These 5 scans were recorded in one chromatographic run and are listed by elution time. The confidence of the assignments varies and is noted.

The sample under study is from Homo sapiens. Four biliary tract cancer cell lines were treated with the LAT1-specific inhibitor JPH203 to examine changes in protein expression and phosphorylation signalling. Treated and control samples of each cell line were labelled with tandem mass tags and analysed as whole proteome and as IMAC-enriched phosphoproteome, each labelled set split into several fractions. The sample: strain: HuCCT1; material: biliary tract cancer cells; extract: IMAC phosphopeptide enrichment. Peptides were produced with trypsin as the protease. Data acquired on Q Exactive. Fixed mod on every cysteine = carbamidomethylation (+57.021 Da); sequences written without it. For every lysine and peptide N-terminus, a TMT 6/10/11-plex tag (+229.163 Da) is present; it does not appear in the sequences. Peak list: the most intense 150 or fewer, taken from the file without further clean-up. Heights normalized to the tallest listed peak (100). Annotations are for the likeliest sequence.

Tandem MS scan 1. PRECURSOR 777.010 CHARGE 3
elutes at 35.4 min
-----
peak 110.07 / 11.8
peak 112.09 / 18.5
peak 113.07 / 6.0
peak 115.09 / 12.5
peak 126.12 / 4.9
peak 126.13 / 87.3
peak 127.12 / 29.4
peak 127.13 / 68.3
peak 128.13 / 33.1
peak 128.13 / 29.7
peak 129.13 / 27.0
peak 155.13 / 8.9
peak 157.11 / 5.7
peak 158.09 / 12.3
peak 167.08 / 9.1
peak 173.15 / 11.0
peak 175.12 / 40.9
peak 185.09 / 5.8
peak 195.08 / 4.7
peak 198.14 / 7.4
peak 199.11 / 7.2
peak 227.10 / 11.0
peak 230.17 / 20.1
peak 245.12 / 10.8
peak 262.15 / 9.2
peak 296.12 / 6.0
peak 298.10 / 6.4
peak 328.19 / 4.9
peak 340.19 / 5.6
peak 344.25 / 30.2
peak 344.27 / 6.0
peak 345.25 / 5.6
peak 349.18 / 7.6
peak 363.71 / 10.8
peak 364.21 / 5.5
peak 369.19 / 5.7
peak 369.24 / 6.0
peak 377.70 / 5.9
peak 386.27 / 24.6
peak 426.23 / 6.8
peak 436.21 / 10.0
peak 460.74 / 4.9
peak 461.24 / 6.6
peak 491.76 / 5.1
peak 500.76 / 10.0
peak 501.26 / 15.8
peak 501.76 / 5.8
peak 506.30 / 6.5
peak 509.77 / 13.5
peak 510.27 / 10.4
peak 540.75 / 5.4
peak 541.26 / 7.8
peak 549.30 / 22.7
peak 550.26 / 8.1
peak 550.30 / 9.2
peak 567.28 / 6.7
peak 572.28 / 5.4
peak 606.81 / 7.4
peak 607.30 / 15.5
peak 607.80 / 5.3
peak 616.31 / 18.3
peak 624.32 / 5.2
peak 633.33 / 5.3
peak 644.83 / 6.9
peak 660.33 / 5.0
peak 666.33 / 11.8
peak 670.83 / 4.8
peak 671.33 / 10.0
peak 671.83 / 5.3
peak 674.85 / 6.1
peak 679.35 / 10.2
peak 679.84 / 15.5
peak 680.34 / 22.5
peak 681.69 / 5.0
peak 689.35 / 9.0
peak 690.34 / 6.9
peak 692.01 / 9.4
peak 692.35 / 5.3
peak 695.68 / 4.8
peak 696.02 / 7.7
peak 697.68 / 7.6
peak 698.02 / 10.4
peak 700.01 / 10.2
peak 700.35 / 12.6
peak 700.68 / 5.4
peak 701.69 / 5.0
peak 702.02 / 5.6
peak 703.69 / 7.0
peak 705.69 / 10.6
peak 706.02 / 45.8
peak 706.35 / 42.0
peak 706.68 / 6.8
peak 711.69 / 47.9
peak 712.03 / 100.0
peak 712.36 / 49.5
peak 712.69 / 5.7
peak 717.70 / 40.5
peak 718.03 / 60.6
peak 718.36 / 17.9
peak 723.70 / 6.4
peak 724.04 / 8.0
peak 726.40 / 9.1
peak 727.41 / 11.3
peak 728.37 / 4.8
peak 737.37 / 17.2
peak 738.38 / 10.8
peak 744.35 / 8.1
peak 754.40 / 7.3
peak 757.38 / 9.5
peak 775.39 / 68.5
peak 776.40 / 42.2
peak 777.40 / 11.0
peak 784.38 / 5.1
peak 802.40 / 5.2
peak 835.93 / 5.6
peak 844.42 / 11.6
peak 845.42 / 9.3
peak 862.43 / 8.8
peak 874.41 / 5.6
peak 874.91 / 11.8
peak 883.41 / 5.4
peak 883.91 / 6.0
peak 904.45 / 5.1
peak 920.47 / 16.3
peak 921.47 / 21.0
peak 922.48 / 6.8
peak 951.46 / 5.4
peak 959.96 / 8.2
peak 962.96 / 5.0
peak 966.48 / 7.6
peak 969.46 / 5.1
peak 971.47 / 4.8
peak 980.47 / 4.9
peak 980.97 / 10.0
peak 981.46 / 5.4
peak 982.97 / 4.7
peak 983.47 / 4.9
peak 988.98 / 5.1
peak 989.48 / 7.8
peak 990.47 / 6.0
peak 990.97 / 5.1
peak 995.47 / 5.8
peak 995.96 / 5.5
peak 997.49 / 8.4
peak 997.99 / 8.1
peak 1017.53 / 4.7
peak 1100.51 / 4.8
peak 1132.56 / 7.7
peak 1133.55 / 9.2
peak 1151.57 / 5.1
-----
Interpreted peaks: 175.12 = y1 | 262.15 = y2 | 349.18 = y3 | 436.21 = y4 | 549.30 = y5 | 775.39 = y7 | 386.27 = b1 | 754.40 = b4 | 377.70 = b4^2+ | 426.23 = b5^2+ | 157.11 = y1-H2O | 158.09 = y1-NH3 | 245.12 = y2-NH3 | 660.33 = y6-H2O | 757.38 = y7-H2O | 844.42 = y8-H3PO4 | 500.76 = y9-H3PO4^2+ | 606.81 = y11-H3PO4^2+ | 506.30 = b2-NH3 | 666.33 = b3-NH3 | 737.37 = b4-NH3 | 369.19 = b4-NH3^2+ | 920.47 = b6-H3PO4 | 460.74 = b6-H3PO4^2+ | 1017.53 = b7-H3PO4 | 1132.56 = b8-H3PO4 | 644.83 = b9-H3PO4^2+ | 726.40 = a4 | 340.19 = internal PEL | 110.07 = Imm-H | 112.09 = Imm-R-NH3 | 230.17 = cleaved tag | 126.12 = reporter ion | 126.13 = reporter ion | 127.12 = reporter ion | 127.13 = reporter ion | 128.13 = reporter ion | 128.13 = reporter ion | 129.13 = reporter ion | 461.24 = b6-H3PO4^2+ M+1 | 501.26 = y9-H3PO4^2+ M+1 | 501.76 = y9-H3PO4^2+ M+2 | 550.30 = y5 M+1 | 607.30 = y11-H3PO4^2+ M+1 | 607.80 = y11-H3PO4^2+ M+2 | 727.41 = a4 M+1 | 738.38 = b4-NH3 M+1 | 776.40 = y7 M+1 | 777.40 = y7 M+2 | 845.42 = y8-H3PO4 M+1 | 921.47 = b6-H3PO4 M+1 | 922.48 = b6-H3PO4 M+2 | 1133.55 = b8-H3PO4 M+1
Potential peptides:
- RHCAPS[Phospho]PDRS[Phospho]PELSSSR at M+1: 0.98

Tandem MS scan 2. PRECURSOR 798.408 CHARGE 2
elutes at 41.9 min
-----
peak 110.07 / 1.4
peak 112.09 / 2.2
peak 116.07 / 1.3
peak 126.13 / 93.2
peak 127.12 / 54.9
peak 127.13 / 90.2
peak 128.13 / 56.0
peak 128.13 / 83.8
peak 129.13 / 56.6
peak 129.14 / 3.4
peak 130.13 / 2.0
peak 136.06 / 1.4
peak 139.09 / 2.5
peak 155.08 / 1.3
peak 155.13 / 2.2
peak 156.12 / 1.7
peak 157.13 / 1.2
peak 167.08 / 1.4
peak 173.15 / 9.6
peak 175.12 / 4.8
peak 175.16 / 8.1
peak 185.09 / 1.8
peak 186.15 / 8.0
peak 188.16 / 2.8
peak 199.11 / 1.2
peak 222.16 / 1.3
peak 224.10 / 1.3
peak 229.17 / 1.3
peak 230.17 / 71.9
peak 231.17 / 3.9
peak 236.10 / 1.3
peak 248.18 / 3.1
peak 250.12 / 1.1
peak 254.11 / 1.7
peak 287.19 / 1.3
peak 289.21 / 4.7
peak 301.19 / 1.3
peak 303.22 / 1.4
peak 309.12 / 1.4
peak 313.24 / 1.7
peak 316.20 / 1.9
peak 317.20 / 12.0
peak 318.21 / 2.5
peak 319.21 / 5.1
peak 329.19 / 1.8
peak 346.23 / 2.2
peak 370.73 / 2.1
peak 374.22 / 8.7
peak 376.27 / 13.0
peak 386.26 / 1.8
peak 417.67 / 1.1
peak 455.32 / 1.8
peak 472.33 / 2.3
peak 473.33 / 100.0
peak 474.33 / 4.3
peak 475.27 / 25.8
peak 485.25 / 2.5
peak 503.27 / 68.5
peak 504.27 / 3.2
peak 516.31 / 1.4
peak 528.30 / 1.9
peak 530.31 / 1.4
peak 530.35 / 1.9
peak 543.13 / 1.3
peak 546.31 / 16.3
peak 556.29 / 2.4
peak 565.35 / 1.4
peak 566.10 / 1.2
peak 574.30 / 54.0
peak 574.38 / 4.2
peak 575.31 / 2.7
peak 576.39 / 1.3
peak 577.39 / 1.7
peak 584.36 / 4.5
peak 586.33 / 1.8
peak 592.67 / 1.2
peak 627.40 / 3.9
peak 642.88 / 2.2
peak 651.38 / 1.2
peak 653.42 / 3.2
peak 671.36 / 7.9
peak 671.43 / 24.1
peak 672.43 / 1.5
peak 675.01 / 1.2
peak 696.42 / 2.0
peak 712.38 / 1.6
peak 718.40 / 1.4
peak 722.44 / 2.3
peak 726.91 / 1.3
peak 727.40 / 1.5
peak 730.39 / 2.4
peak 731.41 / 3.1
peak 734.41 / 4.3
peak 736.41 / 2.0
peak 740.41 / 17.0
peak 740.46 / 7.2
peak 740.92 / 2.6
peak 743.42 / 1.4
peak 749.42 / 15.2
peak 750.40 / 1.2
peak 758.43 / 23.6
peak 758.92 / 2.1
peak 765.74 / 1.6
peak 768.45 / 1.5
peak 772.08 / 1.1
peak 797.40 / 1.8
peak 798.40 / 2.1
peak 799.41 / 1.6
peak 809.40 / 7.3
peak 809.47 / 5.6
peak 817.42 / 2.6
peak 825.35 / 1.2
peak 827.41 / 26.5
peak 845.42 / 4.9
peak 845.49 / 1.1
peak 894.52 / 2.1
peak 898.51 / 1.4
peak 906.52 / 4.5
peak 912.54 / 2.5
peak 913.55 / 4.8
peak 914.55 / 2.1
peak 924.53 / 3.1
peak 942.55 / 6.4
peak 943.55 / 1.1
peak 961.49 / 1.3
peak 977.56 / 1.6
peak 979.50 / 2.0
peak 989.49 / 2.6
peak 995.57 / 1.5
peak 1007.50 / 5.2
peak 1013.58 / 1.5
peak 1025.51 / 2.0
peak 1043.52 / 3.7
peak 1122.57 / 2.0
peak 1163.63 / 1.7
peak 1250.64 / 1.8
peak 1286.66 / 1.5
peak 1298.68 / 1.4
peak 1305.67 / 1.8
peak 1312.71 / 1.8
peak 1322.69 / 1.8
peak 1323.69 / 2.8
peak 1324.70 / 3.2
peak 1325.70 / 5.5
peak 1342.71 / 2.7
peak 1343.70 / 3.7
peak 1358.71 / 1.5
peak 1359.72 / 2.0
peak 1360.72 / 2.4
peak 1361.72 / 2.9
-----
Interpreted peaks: 376.27 = y1 | 473.33 = y2 | 574.38 = y3 | 671.43 = y4 | 317.20 = b1 | 374.22 = b2 | 503.27 = b3 | 574.30 = b4 | 671.36 = b5 | 455.32 = y2-H2O | 653.42 = y4-H2O | 370.73 = y5-H3PO4^2+ | 924.53 = y7-H3PO4 | 995.57 = y8-H3PO4 | 485.25 = b3-H2O | 556.29 = b4-H2O | 827.41 = b7-H3PO4 | 1025.51 = b9-H3PO4 | 1122.57 = b10-H3PO4 | 289.21 = a1 | 346.23 = a2 | 475.27 = a3 | 546.31 = a4 | 749.42 = prec-H3PO4^2+ | 798.40 = prec^2+ | 167.08 = internal PS-H2O | 185.09 = internal PS | 199.11 = internal PT | 230.17 = cleaved tag | 126.13 = reporter ion | 127.12 = reporter ion | 127.13 = reporter ion | 128.13 = reporter ion | 128.13 = reporter ion | 129.13 = reporter ion | 129.14 = reporter ion | 130.13 = reporter ion | 231.17 = cleaved tag M+1 | 474.33 = y2 M+1 | 504.27 = b3 M+1 | 575.31 = b4 M+1 | 672.43 = y4 M+1
Potential peptides:
- SGEAPSS[Phospho]PTPK: 0.98

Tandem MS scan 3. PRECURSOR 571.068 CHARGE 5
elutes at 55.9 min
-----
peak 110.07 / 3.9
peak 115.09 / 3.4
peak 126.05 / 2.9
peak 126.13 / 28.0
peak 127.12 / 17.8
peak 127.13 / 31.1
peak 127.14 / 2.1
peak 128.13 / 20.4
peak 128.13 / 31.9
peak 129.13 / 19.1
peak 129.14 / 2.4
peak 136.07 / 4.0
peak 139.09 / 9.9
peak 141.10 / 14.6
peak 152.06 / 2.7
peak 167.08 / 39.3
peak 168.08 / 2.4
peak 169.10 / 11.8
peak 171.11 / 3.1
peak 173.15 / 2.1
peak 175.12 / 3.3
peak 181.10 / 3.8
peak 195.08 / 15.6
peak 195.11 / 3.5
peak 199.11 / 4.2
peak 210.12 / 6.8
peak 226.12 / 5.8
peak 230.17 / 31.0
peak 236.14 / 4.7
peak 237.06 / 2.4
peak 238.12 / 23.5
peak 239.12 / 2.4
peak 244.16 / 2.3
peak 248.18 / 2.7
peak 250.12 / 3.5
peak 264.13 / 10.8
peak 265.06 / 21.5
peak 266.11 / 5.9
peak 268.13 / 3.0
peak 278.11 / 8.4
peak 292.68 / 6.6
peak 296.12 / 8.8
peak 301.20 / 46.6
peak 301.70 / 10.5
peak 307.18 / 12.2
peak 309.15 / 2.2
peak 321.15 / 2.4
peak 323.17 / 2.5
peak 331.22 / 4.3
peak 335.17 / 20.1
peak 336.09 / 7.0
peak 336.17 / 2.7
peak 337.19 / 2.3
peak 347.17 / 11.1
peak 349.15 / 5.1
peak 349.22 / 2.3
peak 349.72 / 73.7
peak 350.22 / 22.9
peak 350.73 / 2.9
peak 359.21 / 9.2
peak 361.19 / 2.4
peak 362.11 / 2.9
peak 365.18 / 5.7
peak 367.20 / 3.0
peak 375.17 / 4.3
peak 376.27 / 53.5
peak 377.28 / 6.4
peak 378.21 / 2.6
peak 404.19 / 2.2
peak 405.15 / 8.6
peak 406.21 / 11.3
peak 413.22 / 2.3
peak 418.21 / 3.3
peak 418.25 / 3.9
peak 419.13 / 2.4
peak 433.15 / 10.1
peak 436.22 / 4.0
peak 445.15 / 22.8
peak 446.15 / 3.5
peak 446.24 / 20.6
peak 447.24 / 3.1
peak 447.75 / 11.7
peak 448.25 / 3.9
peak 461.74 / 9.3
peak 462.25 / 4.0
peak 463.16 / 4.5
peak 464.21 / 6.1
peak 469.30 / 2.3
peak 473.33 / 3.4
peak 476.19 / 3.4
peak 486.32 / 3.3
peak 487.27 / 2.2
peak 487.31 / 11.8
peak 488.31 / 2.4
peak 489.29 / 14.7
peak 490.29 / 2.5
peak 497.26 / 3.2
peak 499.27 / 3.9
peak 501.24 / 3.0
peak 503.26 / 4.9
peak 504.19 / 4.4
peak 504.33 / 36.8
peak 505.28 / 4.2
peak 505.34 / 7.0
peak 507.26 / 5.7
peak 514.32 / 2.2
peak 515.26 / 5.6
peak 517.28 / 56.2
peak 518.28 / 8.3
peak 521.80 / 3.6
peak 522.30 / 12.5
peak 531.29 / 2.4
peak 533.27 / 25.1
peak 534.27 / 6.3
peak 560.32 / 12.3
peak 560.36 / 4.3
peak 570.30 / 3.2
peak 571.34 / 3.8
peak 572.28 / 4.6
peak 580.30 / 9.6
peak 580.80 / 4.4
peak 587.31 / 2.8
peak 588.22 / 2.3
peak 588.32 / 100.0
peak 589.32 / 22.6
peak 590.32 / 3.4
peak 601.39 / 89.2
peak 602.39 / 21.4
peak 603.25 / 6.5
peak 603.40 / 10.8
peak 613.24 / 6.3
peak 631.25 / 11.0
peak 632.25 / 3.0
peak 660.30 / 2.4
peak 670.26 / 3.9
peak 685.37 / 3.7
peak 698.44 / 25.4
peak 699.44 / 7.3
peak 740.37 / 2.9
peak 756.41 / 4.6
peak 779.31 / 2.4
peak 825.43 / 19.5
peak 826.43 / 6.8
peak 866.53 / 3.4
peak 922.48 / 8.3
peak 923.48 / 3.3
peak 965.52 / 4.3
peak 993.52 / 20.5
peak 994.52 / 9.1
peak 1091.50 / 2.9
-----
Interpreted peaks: 376.27 = y1 | 504.33 = y2 | 601.39 = y3 | 301.20 = y3^2+ | 698.44 = y4 | 349.72 = y4^2+ | 866.53 = y6 | 359.21 = b1 | 446.24 = b2 | 517.28 = b3 | 588.32 = b4 | 685.37 = b5 | 756.41 = b6 | 1091.50 = b9 | 486.32 = y2-H2O | 487.31 = y2-NH3 | 244.16 = y2-NH3^2+ | 292.68 = y3-NH3^2+ | 740.37 = y12-NH3^2+ | 499.27 = b3-H2O | 825.43 = b7-H3PO4 | 922.48 = b8-H3PO4 | 993.52 = b9-H3PO4 | 331.22 = a1 | 418.25 = a2 | 489.29 = a3 | 560.32 = a4 | 141.10 = internal AP-CO | 169.10 = internal AP | 171.11 = internal PT-CO | 181.10 = internal PT-H2O | 195.11 = internal PP | 199.11 = internal PT | 226.12 = internal PQ | 237.06 = internal S[Phospho]P-CO | 265.06 = internal S[Phospho]P | 323.17 = internal PPQ | 336.09 = internal PAS[Phospho] | 362.11 = internal PS[Phospho]P | 367.20 = internal PTPA | 433.15 = internal PAS[Phospho]P | 463.16 = internal PS[Phospho]PT | 504.19 = internal PAS[Phospho]PA | 631.25 = internal PAPS[Phospho]PT | 230.17 = cleaved tag | 126.13 = reporter ion | 127.12 = reporter ion | 127.13 = reporter ion | 127.14 = reporter ion | 128.13 = reporter ion | 128.13 = reporter ion | 129.13 = reporter ion | 129.14 = reporter ion | 301.70 = y3^2+ M+1 | 350.22 = y4^2+ M+1 | 350.73 = y4^2+ M+2 | 377.28 = y1 M+1 | 488.31 = y2-NH3 M+1 | 490.29 = a3 M+1 | 505.34 = y2 M+1 | 518.28 = b3 M+1 | 589.32 = b4 M+1 | 590.32 = b4 M+2 | 602.39 = y3 M+1 | 632.25 = internal PAPS[Phospho]PT M+1 | 699.44 = y4 M+1 | 826.43 = b7-H3PO4 M+1 | 923.48 = b8-H3PO4 M+1 | 994.52 = b9-H3PO4 M+1
Potential peptides:
- ESAAPAS[Phospho]PAPS[Phospho]PAPS[Phospho]PTPAPPQK: 0.60
- ESAAPAS[Phospho]PAPSPAPS[Phospho]PT[Phospho]PAPPQK: 0.20
- ESAAPAS[Phospho]PAPS[Phospho]PAPSPT[Phospho]PAPPQK: 0.15
Same sequence; the site is what is uncertain.

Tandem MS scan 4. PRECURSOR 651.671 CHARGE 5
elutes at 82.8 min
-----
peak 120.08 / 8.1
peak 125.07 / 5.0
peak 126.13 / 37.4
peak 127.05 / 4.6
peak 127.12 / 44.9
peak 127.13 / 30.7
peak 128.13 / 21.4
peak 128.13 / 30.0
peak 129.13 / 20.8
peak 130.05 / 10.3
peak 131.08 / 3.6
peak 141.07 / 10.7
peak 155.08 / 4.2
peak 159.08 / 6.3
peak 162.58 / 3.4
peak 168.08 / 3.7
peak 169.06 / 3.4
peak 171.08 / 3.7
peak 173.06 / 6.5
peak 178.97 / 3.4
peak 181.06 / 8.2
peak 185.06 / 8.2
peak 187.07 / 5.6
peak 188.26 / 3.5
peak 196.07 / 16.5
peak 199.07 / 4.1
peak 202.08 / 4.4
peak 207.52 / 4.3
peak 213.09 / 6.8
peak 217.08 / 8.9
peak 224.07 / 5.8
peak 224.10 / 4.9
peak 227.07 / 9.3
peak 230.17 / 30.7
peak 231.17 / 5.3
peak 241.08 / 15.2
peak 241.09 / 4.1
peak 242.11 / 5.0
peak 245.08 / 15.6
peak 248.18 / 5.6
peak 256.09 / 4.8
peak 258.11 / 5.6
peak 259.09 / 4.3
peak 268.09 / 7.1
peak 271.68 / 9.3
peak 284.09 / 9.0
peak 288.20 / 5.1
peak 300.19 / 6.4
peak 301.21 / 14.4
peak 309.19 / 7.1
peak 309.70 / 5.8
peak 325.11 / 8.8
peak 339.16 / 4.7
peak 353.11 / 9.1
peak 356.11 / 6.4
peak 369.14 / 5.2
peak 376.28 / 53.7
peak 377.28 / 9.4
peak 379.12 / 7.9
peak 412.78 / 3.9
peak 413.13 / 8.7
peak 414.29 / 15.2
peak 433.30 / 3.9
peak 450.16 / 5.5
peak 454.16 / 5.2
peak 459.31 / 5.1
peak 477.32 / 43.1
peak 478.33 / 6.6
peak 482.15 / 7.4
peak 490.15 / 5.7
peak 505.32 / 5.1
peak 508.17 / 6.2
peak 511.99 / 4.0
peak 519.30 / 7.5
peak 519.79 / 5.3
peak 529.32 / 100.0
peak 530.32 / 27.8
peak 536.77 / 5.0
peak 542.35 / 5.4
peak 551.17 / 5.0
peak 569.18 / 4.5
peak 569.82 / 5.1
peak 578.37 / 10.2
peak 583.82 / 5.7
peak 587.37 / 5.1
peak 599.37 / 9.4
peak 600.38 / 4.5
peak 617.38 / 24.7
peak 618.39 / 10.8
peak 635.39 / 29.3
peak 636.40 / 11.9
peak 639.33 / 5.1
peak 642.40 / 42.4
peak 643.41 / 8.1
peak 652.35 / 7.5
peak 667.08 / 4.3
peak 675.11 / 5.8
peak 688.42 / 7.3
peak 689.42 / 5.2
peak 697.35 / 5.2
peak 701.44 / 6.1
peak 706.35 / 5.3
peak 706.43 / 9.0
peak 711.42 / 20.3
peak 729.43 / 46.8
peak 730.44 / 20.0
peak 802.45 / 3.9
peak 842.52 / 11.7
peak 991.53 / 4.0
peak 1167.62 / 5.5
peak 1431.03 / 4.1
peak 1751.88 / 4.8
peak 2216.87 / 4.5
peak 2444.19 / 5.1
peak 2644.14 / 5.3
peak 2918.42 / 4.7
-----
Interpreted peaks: 376.28 = y1 | 477.32 = y2 | 578.37 = y3 | 635.39 = y4 | 706.43 = y5 | 301.21 = b1 | 414.29 = b2 | 529.32 = b3 | 642.40 = b4 | 729.43 = b5 | 842.52 = b6 | 459.31 = y2-H2O | 617.38 = y4-H2O | 309.19 = y4-H2O^2+ | 688.42 = y5-H2O | 991.53 = y8-H3PO4 | 711.42 = b5-H2O | 701.44 = a5 | 131.08 = internal GT-CO | 141.07 = internal GT-H2O | 159.08 = internal GT | 169.06 = internal GE-H2O | 173.06 = internal GD | 187.07 = internal GE | 217.08 = internal ED-CO | 227.07 = internal ED-H2O | 241.08 = internal EE-H2O | 245.08 = internal ED | 259.09 = internal EE | 230.17 = cleaved tag | 126.13 = reporter ion | 127.12 = reporter ion | 127.13 = reporter ion | 128.13 = reporter ion | 128.13 = reporter ion | 129.13 = reporter ion | 231.17 = cleaved tag M+1 | 309.70 = y4-H2O^2+ M+1 | 377.28 = y1 M+1 | 478.33 = y2 M+1 | 530.32 = b3 M+1 | 618.39 = y4-H2O M+1 | 636.40 = y4 M+1 | 643.41 = b4 M+1 | 689.42 = y5-H2O M+1 | 730.44 = b5 M+1
Potential peptides:
- ALDISLS[Phospho]S[Phospho]GEEDEGDEEDS[Phospho]TAGTTK: 0.65
- ALDISLS[Phospho]S[Phospho]GEEDEGDEEDST[Phospho]AGTTK: 0.20
Same sequence; the site is what is uncertain.

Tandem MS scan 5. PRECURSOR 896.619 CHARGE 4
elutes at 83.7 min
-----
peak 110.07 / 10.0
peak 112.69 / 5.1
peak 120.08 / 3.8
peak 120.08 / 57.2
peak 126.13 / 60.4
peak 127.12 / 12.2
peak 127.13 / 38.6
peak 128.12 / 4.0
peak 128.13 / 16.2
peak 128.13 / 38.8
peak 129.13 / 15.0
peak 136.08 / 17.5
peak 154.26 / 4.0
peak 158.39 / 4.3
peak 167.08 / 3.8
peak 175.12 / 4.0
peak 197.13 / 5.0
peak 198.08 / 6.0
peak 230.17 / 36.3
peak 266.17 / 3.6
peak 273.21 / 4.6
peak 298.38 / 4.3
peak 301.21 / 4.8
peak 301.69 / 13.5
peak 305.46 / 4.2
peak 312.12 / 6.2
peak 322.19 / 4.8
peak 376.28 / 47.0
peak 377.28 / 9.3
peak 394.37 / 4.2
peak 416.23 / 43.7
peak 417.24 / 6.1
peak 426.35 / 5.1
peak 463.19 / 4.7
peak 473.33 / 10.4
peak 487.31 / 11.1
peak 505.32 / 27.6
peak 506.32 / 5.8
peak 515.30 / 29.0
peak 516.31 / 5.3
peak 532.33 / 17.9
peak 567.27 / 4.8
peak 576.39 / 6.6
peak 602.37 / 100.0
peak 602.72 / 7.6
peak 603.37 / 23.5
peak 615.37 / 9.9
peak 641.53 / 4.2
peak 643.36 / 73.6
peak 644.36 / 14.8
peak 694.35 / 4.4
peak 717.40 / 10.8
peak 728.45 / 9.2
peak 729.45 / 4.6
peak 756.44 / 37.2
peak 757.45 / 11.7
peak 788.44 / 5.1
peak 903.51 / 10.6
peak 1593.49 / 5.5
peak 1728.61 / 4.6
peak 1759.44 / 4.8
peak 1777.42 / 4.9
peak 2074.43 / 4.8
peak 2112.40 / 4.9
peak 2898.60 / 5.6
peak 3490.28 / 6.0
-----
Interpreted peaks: 376.28 = y1 | 505.32 = y2 | 602.37 = y3 | 301.69 = y3^2+ | 717.40 = y4 | 788.44 = y5 | 301.21 = b1 | 416.23 = b2 | 515.30 = b3 | 643.36 = b4 | 756.44 = b5 | 903.51 = b6 | 273.21 = a1 | 487.31 = a3 | 615.37 = a4 | 728.45 = a5 | 110.07 = Imm-H | 120.08 = Imm-F | 136.08 = Imm-Y | 230.17 = cleaved tag | 126.13 = reporter ion | 127.12 = reporter ion | 127.13 = reporter ion | 128.13 = reporter ion | 128.13 = reporter ion | 129.13 = reporter ion | 377.28 = y1 M+1 | 417.24 = b2 M+1 | 506.32 = y2 M+1 | 516.31 = b3 M+1 | 603.37 = y3 M+1 | 644.36 = b4 M+1 | 729.45 = a5 M+1 | 757.45 = b5 M+1
Potential peptides:
- ADVQLFM[Oxidation]DDDS[Phospho]YS[Phospho]HHS[Phospho]GLEYADPEK: 0.15
- ADVQLFM[Oxidation]DDDS[Phospho]YSHHS[Phospho]GLEY[Phospho]ADPEK: 0.10
- ADVQLFM[Oxidation]DDDSYS[Phospho]HHS[Phospho]GLEY[Phospho]ADPEK: 0.10
- ADVQLFM[Oxidation]DDDS[Phospho]YS[Phospho]HHSGLEY[Phospho]ADPEK: 0.10
Same sequence; the site is what is uncertain.